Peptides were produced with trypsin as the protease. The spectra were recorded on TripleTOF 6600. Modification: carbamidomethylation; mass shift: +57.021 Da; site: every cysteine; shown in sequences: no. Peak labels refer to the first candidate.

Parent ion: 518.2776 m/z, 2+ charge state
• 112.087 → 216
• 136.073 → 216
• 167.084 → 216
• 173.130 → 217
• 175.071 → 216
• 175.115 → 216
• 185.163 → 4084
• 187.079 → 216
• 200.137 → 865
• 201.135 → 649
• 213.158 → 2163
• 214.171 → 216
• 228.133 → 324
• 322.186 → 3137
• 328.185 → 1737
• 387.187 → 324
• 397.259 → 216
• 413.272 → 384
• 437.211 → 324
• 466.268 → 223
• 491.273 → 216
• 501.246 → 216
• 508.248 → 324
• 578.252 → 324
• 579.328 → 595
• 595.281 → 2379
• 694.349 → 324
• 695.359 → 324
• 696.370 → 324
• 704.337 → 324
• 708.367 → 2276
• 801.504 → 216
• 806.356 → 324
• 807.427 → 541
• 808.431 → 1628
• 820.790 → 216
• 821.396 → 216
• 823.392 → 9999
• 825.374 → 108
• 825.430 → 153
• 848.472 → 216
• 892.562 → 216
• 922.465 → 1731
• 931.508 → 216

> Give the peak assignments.
imm. R-NH3: 112.087
a2: 185.163
b2: 213.158
y2: 322.186
b3: 328.185
int DLSA: 387.187
y3: 437.211
y4: 508.248
y5-NH3: 578.252
y5: 595.281
y6: 708.367
y7-NH3: 806.356
y7: 823.392
y8: 922.465

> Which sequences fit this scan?
#1 IVDLSADFR: high

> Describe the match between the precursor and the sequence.
Taking 518.2771 as the calculated m/z, the error equals +1.0 ppm.

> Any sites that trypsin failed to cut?
No.

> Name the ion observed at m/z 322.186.
Assignment for m/z 322.186: y2, i.e. the last 2 residues (FR), charge 1+.

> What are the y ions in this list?
y2, y3, y4, y5, y6, y7 and y8.